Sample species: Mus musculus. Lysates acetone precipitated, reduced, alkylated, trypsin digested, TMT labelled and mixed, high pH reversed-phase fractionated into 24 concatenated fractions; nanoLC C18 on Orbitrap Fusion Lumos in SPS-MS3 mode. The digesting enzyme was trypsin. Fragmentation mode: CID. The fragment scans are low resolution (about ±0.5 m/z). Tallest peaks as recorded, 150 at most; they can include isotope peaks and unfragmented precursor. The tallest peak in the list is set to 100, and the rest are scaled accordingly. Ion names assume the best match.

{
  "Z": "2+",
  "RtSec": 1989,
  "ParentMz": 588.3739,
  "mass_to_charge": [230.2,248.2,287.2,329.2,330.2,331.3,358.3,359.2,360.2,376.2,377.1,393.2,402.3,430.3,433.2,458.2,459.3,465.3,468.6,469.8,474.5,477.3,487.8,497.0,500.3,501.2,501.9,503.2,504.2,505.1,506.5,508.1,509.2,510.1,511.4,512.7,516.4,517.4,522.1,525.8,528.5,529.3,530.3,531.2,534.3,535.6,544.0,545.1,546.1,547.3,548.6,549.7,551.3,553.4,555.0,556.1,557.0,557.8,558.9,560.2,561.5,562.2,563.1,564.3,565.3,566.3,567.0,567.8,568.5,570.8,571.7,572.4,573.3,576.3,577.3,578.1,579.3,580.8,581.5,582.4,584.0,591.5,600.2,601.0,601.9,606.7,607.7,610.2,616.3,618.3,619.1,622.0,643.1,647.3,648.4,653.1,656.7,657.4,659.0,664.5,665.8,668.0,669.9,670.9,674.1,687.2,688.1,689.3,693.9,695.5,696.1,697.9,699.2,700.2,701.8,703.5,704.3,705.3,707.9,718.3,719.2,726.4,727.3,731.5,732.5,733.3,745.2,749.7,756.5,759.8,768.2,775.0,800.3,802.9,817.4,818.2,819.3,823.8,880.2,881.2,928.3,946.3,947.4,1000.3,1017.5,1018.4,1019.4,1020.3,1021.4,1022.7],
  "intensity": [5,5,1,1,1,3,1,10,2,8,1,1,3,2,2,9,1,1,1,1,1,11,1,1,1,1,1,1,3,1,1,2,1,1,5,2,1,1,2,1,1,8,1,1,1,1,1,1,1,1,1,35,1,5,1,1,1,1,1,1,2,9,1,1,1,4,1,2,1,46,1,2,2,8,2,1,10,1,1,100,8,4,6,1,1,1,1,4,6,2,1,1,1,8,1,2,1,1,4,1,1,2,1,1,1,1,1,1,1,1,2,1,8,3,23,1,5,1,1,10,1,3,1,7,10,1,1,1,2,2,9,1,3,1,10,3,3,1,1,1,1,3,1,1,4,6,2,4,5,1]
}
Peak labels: y1 +K[TMT6plex] at 376.2 | y2 +T at 477.3 | y3 +V at 576.3 | y4 +A at 647.3 | y5 +A at 718.3 | y6 +V at 817.4 | b1 +[TMT6plex]-E at 359.2 | b2 +V at 458.2 | b3 +A at 529.3 | b4 +A at 600.2 | b5 +V at 699.2 | b3-H2O at 511.4 | b4-H2O at 582.4 | prec-H2O^2 at 579.3 | b1 13C at 360.2 | y1 13C at 377.1 | b2 13C at 459.3 | b3 13C at 530.3 | y3 13C at 577.3 | b4 13C at 601.0 | y4 13C at 648.4 | y5 13C at 719.2 | y6 13C at 818.2
Leading candidate: [TMT6plex]-EVAAVTK[TMT6plex] (98%)
PTMs: a TMT 6/10/11-plex tag on the N-terminus and a TMT 6/10/11-plex tag on K7
Molecular formula: C47[13C]8H96N10[15N]2O15
Calculated monoisotopic mass: 1174.7327 Da
Mass error: +0.4 ppm
Cleavages seen: 6 of 6
Protein: DNA-directed RNA polymerase III subunit RPC5 (Polr3e, Q9CZT4)
Observed mass: 1174.733 Da
Residues the ladder does not order: none